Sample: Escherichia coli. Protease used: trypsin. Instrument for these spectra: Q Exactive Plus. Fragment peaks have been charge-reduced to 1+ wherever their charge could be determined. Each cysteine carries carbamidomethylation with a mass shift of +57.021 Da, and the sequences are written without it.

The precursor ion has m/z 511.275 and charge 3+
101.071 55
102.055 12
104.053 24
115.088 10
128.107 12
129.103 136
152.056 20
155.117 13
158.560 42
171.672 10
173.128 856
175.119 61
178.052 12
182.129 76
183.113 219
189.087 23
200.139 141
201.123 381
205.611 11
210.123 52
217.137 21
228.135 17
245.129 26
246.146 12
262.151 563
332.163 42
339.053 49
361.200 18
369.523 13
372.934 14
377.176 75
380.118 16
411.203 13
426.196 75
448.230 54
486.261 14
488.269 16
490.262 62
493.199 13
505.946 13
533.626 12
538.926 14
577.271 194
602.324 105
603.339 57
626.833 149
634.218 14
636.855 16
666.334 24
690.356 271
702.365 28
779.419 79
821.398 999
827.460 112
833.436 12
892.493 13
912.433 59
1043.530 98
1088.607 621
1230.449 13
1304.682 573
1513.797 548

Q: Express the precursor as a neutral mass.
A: 1530.803 Da, from (m/z − 1.00728) × 3.

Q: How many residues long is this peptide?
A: The peptide is 13 residues long.

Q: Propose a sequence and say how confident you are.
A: QVTDLRSELLDSR
How sure: 0.99
Also possible: n/a

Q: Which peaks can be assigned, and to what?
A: 101.07 a1, 102.06 imm(E), 175.12 y1, 200.14 a2, 210.12 b2-H2O, 228.14 b2, 245.13 y2-NH3, 262.15 y2, 377.18 y3, 426.20 b4-H2O, 488.27 y8^2, 490.26 y4, 602.32 y10^2, 603.34 y5, 626.83 b11-H2O^2, 912.43 b8-NH3, 1088.61 y9, 1304.68 y11

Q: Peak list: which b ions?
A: b2.